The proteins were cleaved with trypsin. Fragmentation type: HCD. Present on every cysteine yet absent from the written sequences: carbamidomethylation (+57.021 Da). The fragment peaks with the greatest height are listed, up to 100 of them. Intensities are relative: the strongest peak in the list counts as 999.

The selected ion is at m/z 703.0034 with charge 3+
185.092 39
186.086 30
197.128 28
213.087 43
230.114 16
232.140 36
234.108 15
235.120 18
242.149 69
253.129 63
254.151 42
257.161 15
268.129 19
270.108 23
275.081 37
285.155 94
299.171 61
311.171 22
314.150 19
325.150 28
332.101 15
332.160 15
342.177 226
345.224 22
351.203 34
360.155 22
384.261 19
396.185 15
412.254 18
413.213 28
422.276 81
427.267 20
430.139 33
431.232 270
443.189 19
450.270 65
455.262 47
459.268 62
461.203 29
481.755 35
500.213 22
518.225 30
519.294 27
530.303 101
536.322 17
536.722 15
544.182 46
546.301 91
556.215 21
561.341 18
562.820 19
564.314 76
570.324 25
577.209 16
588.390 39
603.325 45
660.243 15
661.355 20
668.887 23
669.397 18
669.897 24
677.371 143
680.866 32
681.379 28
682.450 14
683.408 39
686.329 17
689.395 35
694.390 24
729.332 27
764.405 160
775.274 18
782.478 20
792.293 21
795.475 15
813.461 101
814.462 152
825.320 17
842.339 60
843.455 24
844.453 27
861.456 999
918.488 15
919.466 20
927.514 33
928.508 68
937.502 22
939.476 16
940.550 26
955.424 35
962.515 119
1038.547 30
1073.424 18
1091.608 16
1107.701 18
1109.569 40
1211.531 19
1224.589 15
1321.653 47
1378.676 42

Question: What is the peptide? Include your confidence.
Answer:
#1 [+43.0058]-LQGINCGPDFTPSFANLGR	0.99

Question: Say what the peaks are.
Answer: 185.092 (int(PS)); 186.086 (int(QG)); 213.087 (int(PD)); 232.140 (y(2)); 257.161 (a(2)); 268.129 (b(2)-NH3); 270.108 (int(GPD)); 275.081 (int(NC)); 285.155 (b(2)); 299.171 (int(QGI)); 314.150 (int(PSF-H2O)); 325.150 (b(3)-NH3); 332.101 (int(NCG)); 332.160 (int(PSF)); 342.177 (b(3)); 345.224 (y(3)); 360.155 (int(PDF)); 413.213 (int(QGIN)); 427.267 (a(4)); 430.139 (int(CGPD)); 431.232 (y(8)++); 455.262 (b(4)); 459.268 (y(4)); 461.203 (int(PDFT)); 481.755 (y(9)++); 530.303 (y(5)); 677.371 (y(6)); 729.332 (b(6)); 764.405 (y(7)); 861.456 (y(8)); 1109.569 (y(10)); 1224.589 (y(11)); 1321.653 (y(12)); 1378.676 (y(13))